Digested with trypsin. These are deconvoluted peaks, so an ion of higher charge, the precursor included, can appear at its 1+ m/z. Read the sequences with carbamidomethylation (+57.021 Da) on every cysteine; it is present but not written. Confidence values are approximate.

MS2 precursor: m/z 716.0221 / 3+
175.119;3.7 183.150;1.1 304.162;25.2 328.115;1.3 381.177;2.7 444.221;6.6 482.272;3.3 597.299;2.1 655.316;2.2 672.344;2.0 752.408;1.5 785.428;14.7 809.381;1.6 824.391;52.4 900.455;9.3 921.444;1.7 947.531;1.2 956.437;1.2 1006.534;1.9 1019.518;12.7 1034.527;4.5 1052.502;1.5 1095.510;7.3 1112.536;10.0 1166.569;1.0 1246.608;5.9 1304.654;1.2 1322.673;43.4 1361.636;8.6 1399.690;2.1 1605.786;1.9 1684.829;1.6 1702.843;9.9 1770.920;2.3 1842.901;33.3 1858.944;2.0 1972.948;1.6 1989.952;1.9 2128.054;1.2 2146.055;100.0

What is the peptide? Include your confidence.
SAERPPADPLPDDLPRDER, 0.99

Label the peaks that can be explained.
y1: 175.119
y2: 304.162
y5: 672.344
y6: 785.428
y7: 900.455
y9: 1112.536
y11: 1322.673
y14: 1605.786
y15: 1702.843
y16: 1858.944
b4: 444.221
b8: 824.391
b9: 921.444
b10: 1034.527
b12: 1246.608
b13: 1361.636
b17: 1842.901
y5-NH3: 655.316
y9-NH3: 1095.510
y11-H2O: 1304.654
y15-H2O: 1684.829
a10: 1006.534
p: 2146.055
int. PDD: 328.115
int. PPAD: 381.177
int. DLPR: 482.272

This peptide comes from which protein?
Eukaryotic translation initiation factor 4B (LOC113503740, A0A7E5WMP7, Trichoplusia ni), residues 518 to 536.